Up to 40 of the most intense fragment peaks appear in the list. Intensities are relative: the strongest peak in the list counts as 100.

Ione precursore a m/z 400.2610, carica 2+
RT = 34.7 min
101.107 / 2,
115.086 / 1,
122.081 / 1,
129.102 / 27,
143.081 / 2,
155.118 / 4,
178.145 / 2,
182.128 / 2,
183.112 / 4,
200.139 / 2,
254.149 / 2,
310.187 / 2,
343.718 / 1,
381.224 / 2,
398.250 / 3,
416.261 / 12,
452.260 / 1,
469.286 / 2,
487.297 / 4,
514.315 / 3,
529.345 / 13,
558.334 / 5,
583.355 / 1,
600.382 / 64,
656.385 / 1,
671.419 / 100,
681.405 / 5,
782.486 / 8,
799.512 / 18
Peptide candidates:
1) KAALGRAL, probability 0.70
2) KAALRQI, probability 0.15
3) KALAQRL, probability 0.10
4) KAALQRL, probability 0.05
Annotation, taking the likeliest candidate: a(1) 101.107 | internal AA-CO 115.086 | internal AA 143.081 | b(2)-H2O 182.128 | b(2)-NH3 183.112 | b(2) 200.139 | b(3)-NH3 254.149 | y(4)-H2O 398.250 | y(4) 416.261 | y(5) 529.345 | y(6)-NH3 583.355 | y(6) 600.382 | y(7) 671.419 | prec 799.512

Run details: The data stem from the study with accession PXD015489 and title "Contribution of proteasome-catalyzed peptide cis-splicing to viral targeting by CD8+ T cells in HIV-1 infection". Taxonomy: Homo sapiens. Conditions of this sample: strain: CD4.221 HLA-C*03:03 transfectant; material: B cell line cells; treatment: HIV-1 NL4-3 infection; extract: HLA class I-bound peptides (W6/32 immunoprecipitation). Protease treatment was omitted before the peptides were measured. Instrument | Orbitrap Fusion Lumos.